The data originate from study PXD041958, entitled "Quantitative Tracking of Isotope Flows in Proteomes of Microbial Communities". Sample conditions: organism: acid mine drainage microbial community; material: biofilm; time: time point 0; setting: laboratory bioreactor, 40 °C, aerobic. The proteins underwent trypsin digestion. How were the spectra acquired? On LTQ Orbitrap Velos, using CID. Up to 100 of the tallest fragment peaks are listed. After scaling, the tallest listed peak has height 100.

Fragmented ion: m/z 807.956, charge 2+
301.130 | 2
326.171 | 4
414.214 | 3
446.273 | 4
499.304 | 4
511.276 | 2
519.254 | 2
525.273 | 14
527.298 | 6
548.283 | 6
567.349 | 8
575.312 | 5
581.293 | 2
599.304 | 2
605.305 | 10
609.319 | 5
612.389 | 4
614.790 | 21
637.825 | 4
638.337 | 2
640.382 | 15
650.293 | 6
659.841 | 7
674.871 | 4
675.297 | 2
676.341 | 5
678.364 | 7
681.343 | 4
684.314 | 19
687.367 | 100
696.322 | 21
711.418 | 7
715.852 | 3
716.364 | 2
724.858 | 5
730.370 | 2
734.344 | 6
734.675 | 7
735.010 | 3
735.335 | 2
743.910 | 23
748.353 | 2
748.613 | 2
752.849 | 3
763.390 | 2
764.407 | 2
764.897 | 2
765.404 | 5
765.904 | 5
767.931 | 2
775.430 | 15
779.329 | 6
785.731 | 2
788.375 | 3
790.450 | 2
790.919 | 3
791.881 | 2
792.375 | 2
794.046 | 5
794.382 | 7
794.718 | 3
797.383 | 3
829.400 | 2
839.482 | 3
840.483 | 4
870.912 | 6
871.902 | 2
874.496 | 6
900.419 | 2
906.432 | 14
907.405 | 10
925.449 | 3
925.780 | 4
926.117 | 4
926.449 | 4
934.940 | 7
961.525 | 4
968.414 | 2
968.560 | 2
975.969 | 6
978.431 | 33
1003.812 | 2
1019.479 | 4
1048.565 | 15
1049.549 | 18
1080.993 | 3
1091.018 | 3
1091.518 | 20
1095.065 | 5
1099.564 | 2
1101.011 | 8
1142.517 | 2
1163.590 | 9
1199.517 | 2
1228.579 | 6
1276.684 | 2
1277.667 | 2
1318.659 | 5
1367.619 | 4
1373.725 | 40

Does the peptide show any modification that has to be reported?
No, none.

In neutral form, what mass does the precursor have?
Multiplying (m/z − 1.00728) by 2 gives a neutral mass of 1613.897 Da.

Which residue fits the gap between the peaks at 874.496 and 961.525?
The difference is 87.029, which corresponds to serine (S), residue mass 87.032.

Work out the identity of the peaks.
446.27 y4, 575.31 y5, 775.43 y7, 874.50 y8, 961.53 y9, 1048.57 y10, 1163.59 y11, 1276.68 y12, 1373.73 y13, 687.37 y13(2+), 743.91 y14(2+), 567.35 b5, 840.48 b8, 678.36 y13-H2O(2+), 326.17 int PLD, 599.30 int PLDSSV

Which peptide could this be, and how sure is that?
KIPLDSSVSLETVAR
Est. probability: 0.99

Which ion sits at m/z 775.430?
m/z 775.430: y7, the last 7 residues (SLETVAR), charge 1+.

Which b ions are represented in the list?
b5 and b8.